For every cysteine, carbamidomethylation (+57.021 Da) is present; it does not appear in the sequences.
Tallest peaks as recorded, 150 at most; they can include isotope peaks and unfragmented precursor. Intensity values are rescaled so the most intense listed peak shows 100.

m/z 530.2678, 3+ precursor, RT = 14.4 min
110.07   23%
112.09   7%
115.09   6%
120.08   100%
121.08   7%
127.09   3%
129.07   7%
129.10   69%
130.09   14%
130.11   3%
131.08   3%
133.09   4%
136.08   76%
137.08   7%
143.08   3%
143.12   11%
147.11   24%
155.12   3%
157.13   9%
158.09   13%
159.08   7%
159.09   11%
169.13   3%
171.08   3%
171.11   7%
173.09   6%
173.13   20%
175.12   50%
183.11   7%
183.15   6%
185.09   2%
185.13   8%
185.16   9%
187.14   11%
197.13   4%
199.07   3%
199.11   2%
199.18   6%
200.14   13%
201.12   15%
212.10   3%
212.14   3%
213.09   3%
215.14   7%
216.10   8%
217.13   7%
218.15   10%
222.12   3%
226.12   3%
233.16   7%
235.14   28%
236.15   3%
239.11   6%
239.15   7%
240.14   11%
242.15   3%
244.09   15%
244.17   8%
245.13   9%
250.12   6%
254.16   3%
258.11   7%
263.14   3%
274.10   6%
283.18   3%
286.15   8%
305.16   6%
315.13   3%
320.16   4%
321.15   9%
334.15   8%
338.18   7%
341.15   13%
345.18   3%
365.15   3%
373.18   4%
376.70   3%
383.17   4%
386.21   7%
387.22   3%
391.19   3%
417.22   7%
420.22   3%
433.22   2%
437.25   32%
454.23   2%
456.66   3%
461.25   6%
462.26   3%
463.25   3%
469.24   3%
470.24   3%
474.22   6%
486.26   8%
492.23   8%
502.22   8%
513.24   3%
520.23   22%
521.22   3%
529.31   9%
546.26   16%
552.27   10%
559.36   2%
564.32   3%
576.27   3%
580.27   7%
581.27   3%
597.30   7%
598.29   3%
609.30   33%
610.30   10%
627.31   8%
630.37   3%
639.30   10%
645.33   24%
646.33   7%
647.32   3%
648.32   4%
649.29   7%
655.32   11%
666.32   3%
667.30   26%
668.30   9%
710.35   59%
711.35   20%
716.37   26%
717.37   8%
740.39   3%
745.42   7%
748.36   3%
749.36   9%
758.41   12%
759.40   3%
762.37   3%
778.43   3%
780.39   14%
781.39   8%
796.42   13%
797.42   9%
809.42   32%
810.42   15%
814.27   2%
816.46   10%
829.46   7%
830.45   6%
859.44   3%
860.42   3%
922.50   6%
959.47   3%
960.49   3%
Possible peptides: {"SGHTHFLVTGDVYR": 0.99}
Mods: none
Monoisotopic mass: 1587.7794 Da
Mass error: +1.4 ppm
Intensity explained: 52%
Bond coverage: 10 of 13
Measured neutral mass: 1587.782 Da
Annotated peaks: 175.12 [y1]; 338.18 [y2]; 437.25 [y3]; 552.27 [y4]; 609.30 [y5]; 710.35 [y6]; 809.42 [y7]; 922.50 [y8]; 383.17 [b4]; 520.23 [b5]; 667.30 [b6]; 334.15 [b6++]; 780.39 [b7]; 158.09 [y1-NH3]; 321.15 [y2-NH3]; 420.22 [y3-NH3]; 645.33 [y11-H2O++]; 365.15 [b4-H2O]; 502.22 [b5-H2O]; 649.29 [b6-H2O]; 762.37 [b7-H2O]; 492.23 [a5]; 639.30 [a6]; 131.08 [internal-TG-CO]; 159.08 [internal-TG]; 173.13 [internal-VT-CO]; 183.11 [internal-VT-H2O]; 201.12 [internal-VT]; 235.14 [internal-VY-CO]; 239.11 [internal-HT]; 263.14 [internal-VY]; 274.10 [internal-TGD]; 110.07 [imm H]; 112.09 [imm R-NH3]; 120.08 [imm F]; 136.08 [imm Y]; 121.08 [imm F iso1]; 137.08 [imm Y iso1]; 236.15 [internal-VY-CO iso1]; 610.30 [y5 iso1]; 668.30 [b6 iso1]; 711.35 [y6 iso1]; 781.39 [b7 iso1]; 810.42 [y7 iso1]
Likely co-fragmented peptide: KQPDQLQTADGWAK, 3+, precursor 529.27. Ions: 147.11 [y1]; 218.15 [y2]; 461.25 [y4]; 469.24 [b4]; 597.30 [b5]; 748.36 [y7]

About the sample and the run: The protease used was trypsin. Instrument of acquisition: Q Exactive.